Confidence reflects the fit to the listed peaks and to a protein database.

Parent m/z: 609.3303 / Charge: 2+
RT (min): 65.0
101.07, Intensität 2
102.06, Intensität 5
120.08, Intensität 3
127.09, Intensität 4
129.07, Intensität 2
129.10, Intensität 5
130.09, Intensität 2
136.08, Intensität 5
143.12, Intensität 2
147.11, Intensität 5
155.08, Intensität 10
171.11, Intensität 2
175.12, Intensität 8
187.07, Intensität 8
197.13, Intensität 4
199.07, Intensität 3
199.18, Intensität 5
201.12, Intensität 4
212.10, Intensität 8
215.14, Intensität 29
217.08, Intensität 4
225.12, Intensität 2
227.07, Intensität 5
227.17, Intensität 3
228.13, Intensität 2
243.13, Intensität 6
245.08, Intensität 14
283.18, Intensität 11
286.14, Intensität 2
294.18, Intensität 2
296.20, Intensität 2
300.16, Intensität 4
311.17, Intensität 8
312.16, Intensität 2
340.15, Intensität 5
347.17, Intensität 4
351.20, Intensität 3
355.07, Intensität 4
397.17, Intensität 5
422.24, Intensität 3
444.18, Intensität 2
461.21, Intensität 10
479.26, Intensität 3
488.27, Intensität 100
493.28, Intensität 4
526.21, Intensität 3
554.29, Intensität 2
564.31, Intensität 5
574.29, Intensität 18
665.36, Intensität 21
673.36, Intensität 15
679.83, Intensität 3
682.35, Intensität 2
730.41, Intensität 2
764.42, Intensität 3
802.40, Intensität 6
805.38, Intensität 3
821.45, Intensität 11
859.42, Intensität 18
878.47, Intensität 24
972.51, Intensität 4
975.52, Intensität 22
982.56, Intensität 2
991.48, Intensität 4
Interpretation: EIPGGVTAAAGFK 99%
Formula: C55H88N14O17 | Monoisotopic mass: 1216.6452 Da | Bonds covered: 11 of 12 | Protein's organism: Marchantia polymorpha | Neutral mass: 1216.646 Da | Order not fixed by the main ion series: E1-I2
Fragment annotation: y1+ +K 147.11, y2+ +F 294.18, y3+ +G 351.20, y4+ +A 422.24, y5+ +A 493.28, y6+ +A 564.31, y7+ +T 665.36, y8+ +V 764.42, y9+ +G 821.45, y10+ +G 878.47, y11+ +P 975.52, y11++ 488.27, b2+ +EI 243.13, y1-H2O+ 129.10, y1-NH3+ 130.09, y11-H2O++ 479.26, b2-H2O+ 225.12, a1+ 102.06, a2+ 215.14, int. AG-CO 101.07, int. PG-CO 127.09, int. AG 129.07, int. PG 155.08, int. VT 201.12, int. PGG 212.10, int. PGGV 311.17, int. AAGF 347.17, imm F 120.08

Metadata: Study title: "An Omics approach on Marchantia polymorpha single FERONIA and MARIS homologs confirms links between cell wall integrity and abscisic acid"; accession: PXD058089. The sample analysed here came from Marchantia polymorpha. Sample conditions: run type: fraction series; material: thallus with rhizoids; pooled conditions: Tak-1, Tak-2, Mpfer-1, Mpmri-1; extract: strong cation exchange fractionation; fraction: SCX fraction 5. The digestion used trypsin. MS2 spectra: HCD, acquired on Q Exactive Plus.